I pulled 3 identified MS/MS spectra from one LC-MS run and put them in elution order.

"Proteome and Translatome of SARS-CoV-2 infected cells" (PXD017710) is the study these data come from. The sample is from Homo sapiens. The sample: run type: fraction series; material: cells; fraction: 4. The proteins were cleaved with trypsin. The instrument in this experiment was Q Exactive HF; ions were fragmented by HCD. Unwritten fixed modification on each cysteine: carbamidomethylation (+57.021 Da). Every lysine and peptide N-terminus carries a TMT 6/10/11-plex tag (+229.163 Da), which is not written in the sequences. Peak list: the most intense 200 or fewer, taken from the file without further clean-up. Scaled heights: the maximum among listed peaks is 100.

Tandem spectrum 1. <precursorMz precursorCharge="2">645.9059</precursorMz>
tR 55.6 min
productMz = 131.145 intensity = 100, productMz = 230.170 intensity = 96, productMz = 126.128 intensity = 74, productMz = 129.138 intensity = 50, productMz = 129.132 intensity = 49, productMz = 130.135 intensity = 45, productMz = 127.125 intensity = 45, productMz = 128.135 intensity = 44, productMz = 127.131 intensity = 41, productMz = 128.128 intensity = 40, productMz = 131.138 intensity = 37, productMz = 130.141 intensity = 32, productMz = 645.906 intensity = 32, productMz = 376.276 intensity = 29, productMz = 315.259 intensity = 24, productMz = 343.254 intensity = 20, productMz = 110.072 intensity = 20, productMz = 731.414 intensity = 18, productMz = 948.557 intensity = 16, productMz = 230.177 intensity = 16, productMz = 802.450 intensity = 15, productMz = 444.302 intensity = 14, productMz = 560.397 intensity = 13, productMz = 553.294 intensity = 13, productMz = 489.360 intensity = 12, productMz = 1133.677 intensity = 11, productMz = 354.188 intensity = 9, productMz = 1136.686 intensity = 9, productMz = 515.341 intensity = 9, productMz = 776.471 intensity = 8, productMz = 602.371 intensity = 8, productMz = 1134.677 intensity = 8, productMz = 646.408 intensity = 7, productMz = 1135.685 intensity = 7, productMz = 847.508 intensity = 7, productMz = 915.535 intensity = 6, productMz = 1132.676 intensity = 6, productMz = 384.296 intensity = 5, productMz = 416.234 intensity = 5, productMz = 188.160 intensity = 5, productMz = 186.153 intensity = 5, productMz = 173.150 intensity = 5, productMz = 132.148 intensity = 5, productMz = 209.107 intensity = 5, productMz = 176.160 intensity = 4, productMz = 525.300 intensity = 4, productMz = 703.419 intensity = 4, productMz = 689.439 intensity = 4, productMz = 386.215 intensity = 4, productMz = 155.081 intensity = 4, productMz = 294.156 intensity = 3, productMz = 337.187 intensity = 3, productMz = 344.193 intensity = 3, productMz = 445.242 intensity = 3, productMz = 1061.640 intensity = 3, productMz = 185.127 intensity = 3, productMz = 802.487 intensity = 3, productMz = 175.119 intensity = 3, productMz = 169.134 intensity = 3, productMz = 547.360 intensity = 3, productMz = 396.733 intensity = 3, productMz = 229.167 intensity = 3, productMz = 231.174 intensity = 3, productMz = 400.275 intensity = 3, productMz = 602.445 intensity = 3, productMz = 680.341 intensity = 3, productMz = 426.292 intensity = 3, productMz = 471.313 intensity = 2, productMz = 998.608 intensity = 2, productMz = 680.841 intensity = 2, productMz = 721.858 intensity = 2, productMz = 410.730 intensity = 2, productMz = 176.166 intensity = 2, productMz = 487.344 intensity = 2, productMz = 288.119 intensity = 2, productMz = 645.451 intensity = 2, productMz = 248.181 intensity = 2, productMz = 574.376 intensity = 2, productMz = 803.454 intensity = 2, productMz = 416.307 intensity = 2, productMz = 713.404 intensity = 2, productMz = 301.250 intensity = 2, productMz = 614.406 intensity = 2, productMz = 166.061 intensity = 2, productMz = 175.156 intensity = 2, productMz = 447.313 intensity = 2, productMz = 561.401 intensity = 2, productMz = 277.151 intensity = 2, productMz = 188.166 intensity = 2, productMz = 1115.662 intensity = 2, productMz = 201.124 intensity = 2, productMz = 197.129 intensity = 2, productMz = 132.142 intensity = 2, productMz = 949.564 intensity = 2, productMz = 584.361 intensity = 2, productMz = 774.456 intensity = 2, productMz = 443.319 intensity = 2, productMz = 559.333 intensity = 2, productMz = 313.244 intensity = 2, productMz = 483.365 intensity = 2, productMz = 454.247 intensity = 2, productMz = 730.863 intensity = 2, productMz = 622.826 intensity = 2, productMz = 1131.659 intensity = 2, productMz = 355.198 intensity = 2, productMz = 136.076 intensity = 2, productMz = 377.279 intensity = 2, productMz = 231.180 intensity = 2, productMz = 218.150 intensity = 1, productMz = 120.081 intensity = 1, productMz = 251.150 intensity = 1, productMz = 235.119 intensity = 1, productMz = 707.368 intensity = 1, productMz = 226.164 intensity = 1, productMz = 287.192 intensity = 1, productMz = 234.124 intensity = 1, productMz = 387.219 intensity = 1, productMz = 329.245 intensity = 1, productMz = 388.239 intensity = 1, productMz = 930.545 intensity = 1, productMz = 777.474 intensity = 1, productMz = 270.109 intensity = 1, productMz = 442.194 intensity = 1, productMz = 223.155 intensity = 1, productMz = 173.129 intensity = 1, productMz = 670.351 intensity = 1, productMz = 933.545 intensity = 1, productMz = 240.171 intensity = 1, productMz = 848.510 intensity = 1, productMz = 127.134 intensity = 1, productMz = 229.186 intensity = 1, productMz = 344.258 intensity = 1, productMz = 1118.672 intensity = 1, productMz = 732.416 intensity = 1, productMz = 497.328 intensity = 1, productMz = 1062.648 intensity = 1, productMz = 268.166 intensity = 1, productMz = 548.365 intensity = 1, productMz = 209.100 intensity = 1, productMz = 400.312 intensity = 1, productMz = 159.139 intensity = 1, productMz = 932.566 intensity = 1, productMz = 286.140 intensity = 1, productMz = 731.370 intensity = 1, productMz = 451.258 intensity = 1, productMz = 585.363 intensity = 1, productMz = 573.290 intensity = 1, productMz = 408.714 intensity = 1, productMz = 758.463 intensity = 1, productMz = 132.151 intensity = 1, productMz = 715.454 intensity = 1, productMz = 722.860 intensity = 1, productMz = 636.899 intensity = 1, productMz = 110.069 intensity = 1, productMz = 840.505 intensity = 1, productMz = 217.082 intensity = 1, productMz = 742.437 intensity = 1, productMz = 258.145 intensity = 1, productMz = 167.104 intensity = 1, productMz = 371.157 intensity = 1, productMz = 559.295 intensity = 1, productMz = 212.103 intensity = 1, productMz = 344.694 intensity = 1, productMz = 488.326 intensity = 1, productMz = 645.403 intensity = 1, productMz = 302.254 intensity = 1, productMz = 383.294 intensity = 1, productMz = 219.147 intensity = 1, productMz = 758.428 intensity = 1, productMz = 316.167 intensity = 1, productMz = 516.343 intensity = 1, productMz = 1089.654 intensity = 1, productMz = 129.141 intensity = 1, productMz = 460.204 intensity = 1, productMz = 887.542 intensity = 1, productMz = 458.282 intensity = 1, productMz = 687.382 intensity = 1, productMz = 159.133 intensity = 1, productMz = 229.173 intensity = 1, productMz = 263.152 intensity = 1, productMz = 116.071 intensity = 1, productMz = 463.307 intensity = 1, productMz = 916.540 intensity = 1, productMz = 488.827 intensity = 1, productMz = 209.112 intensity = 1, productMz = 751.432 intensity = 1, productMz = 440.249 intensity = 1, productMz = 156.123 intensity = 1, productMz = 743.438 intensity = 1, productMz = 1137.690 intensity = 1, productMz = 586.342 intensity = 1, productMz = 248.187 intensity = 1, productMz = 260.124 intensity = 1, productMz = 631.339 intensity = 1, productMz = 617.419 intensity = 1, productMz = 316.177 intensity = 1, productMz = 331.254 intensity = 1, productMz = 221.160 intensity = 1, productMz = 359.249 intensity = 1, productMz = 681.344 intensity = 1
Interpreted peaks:
mz,ion
126.128,reporter ion
127.125,reporter ion
127.131,reporter ion
127.134,reporter ion
128.128,reporter ion
128.135,reporter ion
129.132,reporter ion
129.138,reporter ion
129.141,reporter ion
130.135,reporter ion
130.141,reporter ion
131.138,reporter ion
131.145,reporter ion
132.142,reporter ion isotope
132.148,reporter ion isotope
230.170,cleaved tag
231.174,cleaved tag isotope
260.124,internal-TAS
270.109,internal-ASE-H2O
288.119,internal-ASE
315.259,a1
343.254,b1
344.258,b1 isotope
359.249,y1-NH3
376.276,y1
377.279,y1 isotope
416.307,a2
426.292,b2-H2O
444.302,b2
487.344,a3
489.360,y2
497.328,b3-H2O
515.341,b3
516.343,b3 isotope
560.397,y3
561.401,y3 isotope
574.376,a4
584.361,b4-H2O
585.363,b4-H2O isotope
602.371,b4
636.899,p-H2O++
645.906,p++
646.408,p++ isotope
689.439,y4
703.419,a5
713.404,b5-H2O
731.414,b5
732.416,b5 isotope
758.463,y5-H2O
774.456,a6
776.471,y5
777.474,y5 isotope
802.450,b6
803.454,b6 isotope
847.508,y6
848.510,y6 isotope
887.542,a7
915.535,b7
916.540,b7 isotope
930.545,y7-H2O
948.557,y7
949.564,y7 isotope
Shortlist:
- ITASEALK	firm
Theoretical neutral mass: 1289.7960 Da | Cleavages seen: 7 of 7 | Source protein: Calcium/calmodulin-dependent protein kinase type II subunit delta (CAMK2D, Q13557) | Species: Homo sapiens | Neutral mass: 1289.797 Da | Order taken from the database: none

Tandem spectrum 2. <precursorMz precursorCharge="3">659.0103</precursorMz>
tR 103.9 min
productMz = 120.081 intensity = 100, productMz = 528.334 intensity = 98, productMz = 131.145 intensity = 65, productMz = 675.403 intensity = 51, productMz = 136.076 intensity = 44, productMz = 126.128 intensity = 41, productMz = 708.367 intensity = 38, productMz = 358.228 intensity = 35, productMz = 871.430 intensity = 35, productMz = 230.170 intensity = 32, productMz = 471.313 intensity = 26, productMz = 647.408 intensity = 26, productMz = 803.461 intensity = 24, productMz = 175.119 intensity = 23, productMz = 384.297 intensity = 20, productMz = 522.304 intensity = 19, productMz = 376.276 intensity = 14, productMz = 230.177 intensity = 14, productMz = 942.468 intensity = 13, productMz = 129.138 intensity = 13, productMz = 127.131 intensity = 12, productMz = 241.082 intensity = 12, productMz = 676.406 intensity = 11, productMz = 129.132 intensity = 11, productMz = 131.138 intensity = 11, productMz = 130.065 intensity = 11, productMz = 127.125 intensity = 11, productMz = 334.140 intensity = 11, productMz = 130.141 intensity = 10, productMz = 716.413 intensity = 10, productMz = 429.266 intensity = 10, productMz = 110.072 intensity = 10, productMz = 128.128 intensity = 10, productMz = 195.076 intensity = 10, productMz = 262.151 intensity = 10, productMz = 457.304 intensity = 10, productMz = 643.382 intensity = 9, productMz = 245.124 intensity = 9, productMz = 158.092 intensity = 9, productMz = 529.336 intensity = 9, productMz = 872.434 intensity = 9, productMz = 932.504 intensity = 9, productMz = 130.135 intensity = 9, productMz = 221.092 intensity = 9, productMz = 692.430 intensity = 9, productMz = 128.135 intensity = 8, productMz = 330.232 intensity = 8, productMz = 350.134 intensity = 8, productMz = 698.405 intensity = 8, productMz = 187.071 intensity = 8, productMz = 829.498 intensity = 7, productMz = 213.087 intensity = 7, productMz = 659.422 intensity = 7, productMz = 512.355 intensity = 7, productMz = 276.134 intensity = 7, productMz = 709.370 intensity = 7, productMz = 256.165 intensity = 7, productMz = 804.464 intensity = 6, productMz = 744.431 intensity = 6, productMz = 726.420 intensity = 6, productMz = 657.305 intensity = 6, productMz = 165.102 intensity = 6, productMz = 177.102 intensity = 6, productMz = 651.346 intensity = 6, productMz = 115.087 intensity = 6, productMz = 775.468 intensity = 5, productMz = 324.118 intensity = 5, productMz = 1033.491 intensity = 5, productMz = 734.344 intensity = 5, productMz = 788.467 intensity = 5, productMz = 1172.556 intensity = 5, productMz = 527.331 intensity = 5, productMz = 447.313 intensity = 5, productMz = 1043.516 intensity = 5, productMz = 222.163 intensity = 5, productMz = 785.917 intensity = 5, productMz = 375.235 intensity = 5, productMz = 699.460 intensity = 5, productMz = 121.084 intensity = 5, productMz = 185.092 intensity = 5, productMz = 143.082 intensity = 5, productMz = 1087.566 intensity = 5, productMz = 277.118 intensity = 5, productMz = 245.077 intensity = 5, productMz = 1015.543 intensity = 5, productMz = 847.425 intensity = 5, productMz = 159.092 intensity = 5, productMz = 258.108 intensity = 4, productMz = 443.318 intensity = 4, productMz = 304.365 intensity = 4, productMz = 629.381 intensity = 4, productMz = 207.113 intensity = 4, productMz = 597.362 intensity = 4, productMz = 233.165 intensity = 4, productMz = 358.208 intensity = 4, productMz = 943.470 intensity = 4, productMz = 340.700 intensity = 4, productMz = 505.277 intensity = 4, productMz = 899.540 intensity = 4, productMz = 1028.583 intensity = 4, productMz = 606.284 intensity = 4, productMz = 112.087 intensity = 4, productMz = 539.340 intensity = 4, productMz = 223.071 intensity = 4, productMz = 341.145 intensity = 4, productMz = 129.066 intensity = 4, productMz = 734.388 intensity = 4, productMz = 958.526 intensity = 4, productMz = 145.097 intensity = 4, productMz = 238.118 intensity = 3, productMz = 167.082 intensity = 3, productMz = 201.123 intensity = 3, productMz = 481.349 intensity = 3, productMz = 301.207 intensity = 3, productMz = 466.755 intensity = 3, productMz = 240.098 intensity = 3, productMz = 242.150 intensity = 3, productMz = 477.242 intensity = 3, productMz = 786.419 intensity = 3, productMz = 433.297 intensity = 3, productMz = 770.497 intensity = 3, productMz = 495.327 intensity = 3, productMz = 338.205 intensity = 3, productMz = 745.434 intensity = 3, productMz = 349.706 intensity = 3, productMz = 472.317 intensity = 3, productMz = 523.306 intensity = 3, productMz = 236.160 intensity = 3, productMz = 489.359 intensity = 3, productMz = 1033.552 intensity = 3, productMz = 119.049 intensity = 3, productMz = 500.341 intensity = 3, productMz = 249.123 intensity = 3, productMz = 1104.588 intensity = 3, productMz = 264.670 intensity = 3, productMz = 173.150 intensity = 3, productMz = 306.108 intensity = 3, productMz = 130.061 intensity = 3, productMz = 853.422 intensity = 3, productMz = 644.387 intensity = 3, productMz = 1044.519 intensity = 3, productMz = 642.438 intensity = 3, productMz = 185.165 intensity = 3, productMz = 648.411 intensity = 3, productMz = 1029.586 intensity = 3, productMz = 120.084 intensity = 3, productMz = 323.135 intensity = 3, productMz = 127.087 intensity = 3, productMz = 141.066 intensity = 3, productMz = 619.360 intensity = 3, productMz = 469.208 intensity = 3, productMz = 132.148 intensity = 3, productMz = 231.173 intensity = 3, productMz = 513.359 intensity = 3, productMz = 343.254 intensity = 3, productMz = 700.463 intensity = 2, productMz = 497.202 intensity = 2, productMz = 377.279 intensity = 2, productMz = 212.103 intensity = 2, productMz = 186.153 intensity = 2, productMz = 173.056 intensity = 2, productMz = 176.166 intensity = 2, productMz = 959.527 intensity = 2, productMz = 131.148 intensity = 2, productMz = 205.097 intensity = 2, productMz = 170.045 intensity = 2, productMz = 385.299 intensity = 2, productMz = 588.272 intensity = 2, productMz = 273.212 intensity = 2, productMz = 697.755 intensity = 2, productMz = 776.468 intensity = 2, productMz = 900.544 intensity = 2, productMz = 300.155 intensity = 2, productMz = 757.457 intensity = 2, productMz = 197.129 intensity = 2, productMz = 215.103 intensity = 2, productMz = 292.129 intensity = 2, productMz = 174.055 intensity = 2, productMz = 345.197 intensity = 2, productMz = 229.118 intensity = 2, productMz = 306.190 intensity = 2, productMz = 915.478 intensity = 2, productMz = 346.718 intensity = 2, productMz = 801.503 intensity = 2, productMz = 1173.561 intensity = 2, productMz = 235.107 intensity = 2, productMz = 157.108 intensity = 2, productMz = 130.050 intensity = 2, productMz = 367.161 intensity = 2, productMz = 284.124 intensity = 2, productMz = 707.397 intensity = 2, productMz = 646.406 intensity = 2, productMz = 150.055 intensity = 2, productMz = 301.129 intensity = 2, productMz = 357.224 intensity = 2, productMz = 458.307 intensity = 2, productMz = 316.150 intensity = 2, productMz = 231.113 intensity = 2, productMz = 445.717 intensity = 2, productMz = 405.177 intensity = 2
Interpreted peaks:
mz,ion
112.087,imm R-NH3
120.081,imm F
121.084,imm F isotope
126.128,reporter ion
127.125,reporter ion
127.131,reporter ion
128.128,reporter ion
128.135,reporter ion
129.132,reporter ion
129.138,reporter ion
130.135,reporter ion
130.141,reporter ion
131.138,reporter ion
131.145,reporter ion
131.148,reporter ion
132.148,reporter ion isotope
136.076,imm Y
157.108,y1-H2O
158.092,y1-NH3
175.119,y1
177.102,internal-GF-CO
187.071,internal-GE
201.123,internal-LS
205.097,internal-GF
207.113,internal-AY-CO
221.092,internal-YG
230.170,cleaved tag
231.173,cleaved tag isotope
235.107,internal-AY
240.098,internal-QE-H2O
245.124,y2-NH3
249.123,internal-EF-CO
258.108,internal-QE
262.151,y2
276.134,internal-FQ
277.118,internal-EF
292.129,internal-AYG
330.232,a1
334.140,internal-GEF
350.134,internal-YGE
357.224,y3-H2O
358.208,y3-NH3
358.228,b1
375.235,y3
405.177,internal-FQE
443.318,a2
471.313,b2
472.317,b2 isotope
497.202,internal-YGEF
500.341,a3
505.277,y4-NH3
522.304,y4
523.306,y4 isotope
528.334,b3
529.336,b3 isotope
647.408,a4
648.411,a4 isotope
651.346,y5
675.403,b4
676.406,b4 isotope
708.367,y6
709.370,y6 isotope
775.468,a5
776.468,a5 isotope
803.461,b5
804.464,b5 isotope
853.422,y7-H2O
871.430,y7
872.434,y7 isotope
915.478,b6-NH3
932.504,b6
942.468,y8
943.470,y8 isotope
1015.543,b7-H2O
1033.552,b7
1043.516,y9
1044.519,y9 isotope
1087.566,b8-NH3
1104.588,b8
1172.556,y10
1173.561,y10 isotope
Shortlist:
- QLGFQETAYGEFLSR	firm
Theoretical neutral mass: 1974.0050 Da | Cleavages seen: 14 of 14 | Source protein: GTPase-activating protein and VPS9 domain-containing protein 1 (GAPVD1, Q14C86) | Species: Homo sapiens | Neutral mass: 1974.009 Da | Order taken from the database: none

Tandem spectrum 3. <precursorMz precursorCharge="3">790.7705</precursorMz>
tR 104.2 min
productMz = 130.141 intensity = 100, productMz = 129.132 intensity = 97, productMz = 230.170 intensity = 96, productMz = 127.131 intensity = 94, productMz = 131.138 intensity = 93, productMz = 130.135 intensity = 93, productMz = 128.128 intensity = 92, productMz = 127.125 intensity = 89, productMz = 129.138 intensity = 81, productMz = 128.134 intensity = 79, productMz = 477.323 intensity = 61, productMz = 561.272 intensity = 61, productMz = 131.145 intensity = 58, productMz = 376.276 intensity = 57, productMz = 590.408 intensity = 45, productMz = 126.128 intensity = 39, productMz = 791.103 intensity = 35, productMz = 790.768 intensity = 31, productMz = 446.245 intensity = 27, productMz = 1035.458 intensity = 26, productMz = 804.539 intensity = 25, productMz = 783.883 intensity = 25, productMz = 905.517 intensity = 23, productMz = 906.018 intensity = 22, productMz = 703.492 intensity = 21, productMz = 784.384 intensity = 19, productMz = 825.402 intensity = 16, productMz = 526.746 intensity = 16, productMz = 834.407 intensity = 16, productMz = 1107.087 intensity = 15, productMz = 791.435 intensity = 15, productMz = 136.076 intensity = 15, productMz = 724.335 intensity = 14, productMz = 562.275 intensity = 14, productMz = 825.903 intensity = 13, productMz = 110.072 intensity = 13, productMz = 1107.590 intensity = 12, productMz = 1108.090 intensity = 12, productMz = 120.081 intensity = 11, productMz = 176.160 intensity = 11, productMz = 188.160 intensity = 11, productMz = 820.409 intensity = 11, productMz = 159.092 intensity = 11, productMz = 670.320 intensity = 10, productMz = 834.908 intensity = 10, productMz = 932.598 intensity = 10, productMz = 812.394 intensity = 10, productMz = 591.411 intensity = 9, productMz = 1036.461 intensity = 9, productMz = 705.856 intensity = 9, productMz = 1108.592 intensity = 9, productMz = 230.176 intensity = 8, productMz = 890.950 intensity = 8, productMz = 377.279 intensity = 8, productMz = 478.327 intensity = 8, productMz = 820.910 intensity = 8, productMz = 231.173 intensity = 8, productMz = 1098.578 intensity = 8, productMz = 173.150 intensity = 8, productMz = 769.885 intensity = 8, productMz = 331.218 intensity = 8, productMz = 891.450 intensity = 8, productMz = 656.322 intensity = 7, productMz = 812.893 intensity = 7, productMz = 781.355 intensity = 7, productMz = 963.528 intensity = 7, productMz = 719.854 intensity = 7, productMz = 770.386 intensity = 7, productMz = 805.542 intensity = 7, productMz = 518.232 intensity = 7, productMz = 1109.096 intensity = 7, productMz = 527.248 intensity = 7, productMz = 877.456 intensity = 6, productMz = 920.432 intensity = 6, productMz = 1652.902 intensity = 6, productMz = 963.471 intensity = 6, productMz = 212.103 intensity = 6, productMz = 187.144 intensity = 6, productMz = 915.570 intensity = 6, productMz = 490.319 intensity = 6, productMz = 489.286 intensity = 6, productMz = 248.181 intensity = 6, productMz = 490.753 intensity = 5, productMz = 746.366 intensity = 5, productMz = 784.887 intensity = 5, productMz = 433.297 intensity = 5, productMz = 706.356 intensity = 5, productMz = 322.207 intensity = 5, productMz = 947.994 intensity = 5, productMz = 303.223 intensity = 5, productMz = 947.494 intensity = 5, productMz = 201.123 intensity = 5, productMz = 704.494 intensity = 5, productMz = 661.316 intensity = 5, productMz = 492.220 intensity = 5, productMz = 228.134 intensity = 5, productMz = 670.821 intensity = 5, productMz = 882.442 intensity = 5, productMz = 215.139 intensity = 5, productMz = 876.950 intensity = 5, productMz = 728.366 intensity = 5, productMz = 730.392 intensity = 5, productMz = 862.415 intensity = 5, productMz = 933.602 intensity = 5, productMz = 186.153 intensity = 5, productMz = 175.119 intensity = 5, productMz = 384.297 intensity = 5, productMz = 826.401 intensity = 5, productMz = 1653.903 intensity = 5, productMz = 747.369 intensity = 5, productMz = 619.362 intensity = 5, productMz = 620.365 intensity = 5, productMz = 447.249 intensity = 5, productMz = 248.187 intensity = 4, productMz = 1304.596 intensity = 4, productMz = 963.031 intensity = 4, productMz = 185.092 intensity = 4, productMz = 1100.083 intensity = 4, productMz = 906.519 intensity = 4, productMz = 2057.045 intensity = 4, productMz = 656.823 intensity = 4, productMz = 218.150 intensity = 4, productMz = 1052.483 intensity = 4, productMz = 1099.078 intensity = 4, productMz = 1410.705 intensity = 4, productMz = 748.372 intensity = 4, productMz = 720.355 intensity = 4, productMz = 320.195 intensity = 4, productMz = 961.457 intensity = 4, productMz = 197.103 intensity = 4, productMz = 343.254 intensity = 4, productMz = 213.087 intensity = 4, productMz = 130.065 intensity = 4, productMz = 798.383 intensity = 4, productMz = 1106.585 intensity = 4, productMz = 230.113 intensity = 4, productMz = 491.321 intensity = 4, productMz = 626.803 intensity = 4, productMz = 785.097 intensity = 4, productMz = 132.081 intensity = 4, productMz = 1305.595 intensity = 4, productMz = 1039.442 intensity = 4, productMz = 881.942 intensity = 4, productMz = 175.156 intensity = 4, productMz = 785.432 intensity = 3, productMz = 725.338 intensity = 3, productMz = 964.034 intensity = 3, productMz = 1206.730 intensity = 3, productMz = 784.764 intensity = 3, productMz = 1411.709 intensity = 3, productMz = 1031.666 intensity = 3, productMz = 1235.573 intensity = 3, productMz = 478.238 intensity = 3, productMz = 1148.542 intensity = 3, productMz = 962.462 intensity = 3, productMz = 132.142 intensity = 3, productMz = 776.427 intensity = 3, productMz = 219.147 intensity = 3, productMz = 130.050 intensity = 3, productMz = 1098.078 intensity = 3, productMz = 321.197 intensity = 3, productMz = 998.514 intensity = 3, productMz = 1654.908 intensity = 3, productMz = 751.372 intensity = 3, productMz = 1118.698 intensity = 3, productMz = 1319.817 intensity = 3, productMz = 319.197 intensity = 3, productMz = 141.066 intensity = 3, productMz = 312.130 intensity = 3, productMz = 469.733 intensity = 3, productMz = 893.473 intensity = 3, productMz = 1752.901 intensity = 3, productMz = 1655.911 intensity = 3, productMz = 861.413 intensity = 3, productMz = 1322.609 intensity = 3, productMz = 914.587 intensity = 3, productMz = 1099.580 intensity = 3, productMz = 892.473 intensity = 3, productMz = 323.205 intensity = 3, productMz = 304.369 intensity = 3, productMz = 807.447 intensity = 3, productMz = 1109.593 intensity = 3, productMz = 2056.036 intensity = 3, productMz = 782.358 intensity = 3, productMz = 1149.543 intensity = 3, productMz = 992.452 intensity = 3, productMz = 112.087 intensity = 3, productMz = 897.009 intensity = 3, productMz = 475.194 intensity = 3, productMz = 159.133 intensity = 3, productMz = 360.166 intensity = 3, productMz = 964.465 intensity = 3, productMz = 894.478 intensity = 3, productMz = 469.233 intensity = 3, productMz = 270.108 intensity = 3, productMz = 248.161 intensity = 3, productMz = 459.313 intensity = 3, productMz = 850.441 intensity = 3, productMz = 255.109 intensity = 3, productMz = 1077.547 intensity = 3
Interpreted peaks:
mz,ion
112.087,imm R-NH3
126.128,reporter ion
127.125,reporter ion
127.131,reporter ion
128.128,reporter ion
128.134,reporter ion
129.132,reporter ion
129.138,reporter ion
130.135,reporter ion
130.141,reporter ion
131.138,reporter ion
131.145,reporter ion
132.142,reporter ion isotope
136.076,imm Y
187.144,internal-TL-CO
201.123,internal-LS
212.103,internal-QT-H2O
215.139,internal-TL
228.134,internal-VQ
230.113,internal-QT
230.170,cleaved tag
231.173,cleaved tag isotope
303.223,a1
331.218,b1
376.276,y1
377.279,y1 isotope
446.245,b2
447.249,b2 isotope
459.313,y2-H2O
469.233,b6++
469.733,b6++ isotope
477.323,y2
478.327,y2 isotope
492.220,internal-DYGR
518.232,b7-NH3++
526.746,b7++
527.248,b7++ isotope
561.272,b3
562.275,b3 isotope
590.408,y3
591.411,y3 isotope
626.803,b9++
661.316,b10-H2O++
670.320,b10++
670.821,b10++ isotope
703.492,y4
704.494,y4 isotope
719.854,b11++
720.355,b11++ isotope
724.335,b4
725.338,b4 isotope
781.355,b5
782.358,b5 isotope
783.883,b12++
784.384,b12++ isotope
784.764,p-H2O+++
784.887,b12++ 2nd isotope
785.097,p-H2O+++ isotope
785.432,p-H2O+++ 2nd isotope
790.768,p+++
791.103,p+++ isotope
791.435,p+++ 2nd isotope
804.539,y5
805.542,y5 isotope
825.402,b13-H2O++
825.903,b13-H2O++ isotope
826.401,b13-H2O++ 2nd isotope
834.407,b13++
834.908,b13++ isotope
881.942,b14-H2O++
882.442,b14-NH3++
890.950,b14++
891.450,b14++ isotope
897.009,y14-NH3++
905.517,y14++
906.018,y14++ isotope
906.519,y14++ 2nd isotope
914.587,y6-H2O
915.570,y6-NH3
920.432,b6-NH3
932.598,y6
933.602,y6 isotope
947.494,b15++
947.994,b15++ isotope
963.031,y15++
963.528,y15++ isotope
964.034,y15++ 2nd isotope
1031.666,y7
1035.458,b7-NH3
1036.461,b7-NH3 isotope
1052.483,b7
1118.698,y8
1148.542,b8-NH3
1149.543,b8-NH3 isotope
1235.573,b9-NH3
1322.609,b10-NH3
Shortlist:
- TDDYGRDLSSVQTLLTK	firm
Theoretical neutral mass: 2369.2844 Da | Cleavages seen: 15 of 16 | Source protein: Spectrin alpha chain, non-erythrocytic 1 (SPTAN1, Q13813) | Species: Homo sapiens | Neutral mass: 2369.290 Da | Order taken from the database: L8-S9
Looks chimeric with: WNTDNTLGTEISWENK (3+), giving y2 490.319, y3 619.362, b4 746.366, y5 892.473, b6 961.457